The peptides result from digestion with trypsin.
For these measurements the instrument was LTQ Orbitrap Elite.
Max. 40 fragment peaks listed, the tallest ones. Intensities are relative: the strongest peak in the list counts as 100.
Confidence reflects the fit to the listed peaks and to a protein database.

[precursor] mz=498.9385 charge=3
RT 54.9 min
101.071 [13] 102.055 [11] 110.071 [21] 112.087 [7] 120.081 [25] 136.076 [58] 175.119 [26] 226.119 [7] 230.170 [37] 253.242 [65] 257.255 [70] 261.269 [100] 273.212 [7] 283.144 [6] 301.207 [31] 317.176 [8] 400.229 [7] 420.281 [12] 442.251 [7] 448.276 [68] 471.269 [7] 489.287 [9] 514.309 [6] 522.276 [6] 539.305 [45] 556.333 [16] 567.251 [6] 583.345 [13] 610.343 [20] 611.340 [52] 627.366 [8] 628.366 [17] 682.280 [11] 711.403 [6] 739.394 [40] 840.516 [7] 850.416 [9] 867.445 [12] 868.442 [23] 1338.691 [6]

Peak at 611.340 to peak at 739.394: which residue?
The residue mass of glutamine (Q) is 128.059, which matches the gap of 128.054.

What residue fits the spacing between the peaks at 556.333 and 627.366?
It works out to 71.033, which fits alanine (A) (residue mass 71.037).

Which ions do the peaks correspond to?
[(101.07, "Q immonium"), (102.06, "E immonium"), (112.09, "R-NH3 immonium"), (120.08, "F immonium"), (136.08, "Y immonium"), (175.12, "y1"), (226.12, "PQ internal"), (230.17, "intact tag"), (273.21, "a1"), (301.21, "b1"), (420.28, "a2"), (442.25, "y3-NH3"), (448.28, "b2"), (539.31, "y4-NH3"), (556.33, "y4"), (583.35, "a3"), (610.34, "y5-NH3"), (611.34, "b3"), (627.37, "y5"), (711.40, "a4"), (739.39, "b4"), (867.45, "y7-NH3"), (868.44, "b5")]

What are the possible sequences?
(tmt)-AFYQEAPQRR, firm, 99%

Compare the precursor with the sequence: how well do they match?
theoretical_mz=498.9387; error=-0.4 ppm.

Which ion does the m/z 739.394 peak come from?
Ion: b4. m/z: 739.394. Corresponds to the first 4 residues (AFYQ), charge 1+.

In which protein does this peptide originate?
Transglutaminase-like domain-containing protein (MGAL_10B086807, A0A8B6H439), residues 481 to 490.

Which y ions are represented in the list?
y1, y4 and y5.